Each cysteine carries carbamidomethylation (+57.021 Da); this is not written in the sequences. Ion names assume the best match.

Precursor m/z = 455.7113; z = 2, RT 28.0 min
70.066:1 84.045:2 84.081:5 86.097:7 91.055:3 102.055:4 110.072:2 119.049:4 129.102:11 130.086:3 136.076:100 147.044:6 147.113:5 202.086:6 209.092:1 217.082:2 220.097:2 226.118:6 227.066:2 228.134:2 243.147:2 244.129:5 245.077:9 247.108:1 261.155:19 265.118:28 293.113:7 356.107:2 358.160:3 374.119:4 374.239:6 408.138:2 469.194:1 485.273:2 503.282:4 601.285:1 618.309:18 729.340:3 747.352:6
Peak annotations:
ion	m/z
y1	147.113
y2	261.155
y3	374.239
y4	503.282
y5	618.309
y6	747.352
b2	293.113
b3	408.138
y1-18	129.102
y1-17	130.086
y2-18	243.147
y2-17	244.129
y4-18	485.273
y5-17	601.285
y6-18	729.340
a2	265.118
internal-ED-28	217.082
internal-ED-18	227.066
internal-IN	228.134
internal-ED	245.077
internal-EDE-18	356.107
internal-DEI	358.160
internal-EDE	374.119
immonium E-18	84.045
immonium K-17	84.081
immonium L/I	86.097
immonium E	102.055
immonium Y	136.076
Best hit: YEDEINK
Reliability: near certain
Runners-up: -
Theoretical neutral mass: 909.4080 Da | Error: +0.1 ppm | Explained intensity: 89% | Cleavages seen: 6 of 6 | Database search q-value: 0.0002 | Measured neutral mass: 909.408 Da

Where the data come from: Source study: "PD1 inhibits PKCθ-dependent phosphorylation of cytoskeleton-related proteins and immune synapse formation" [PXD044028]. The biological material was derived from Homo sapiens. Sample conditions: material: primary CD4 T cells; extract: anti-PKCθ immunoprecipitation. Protease: trypsin.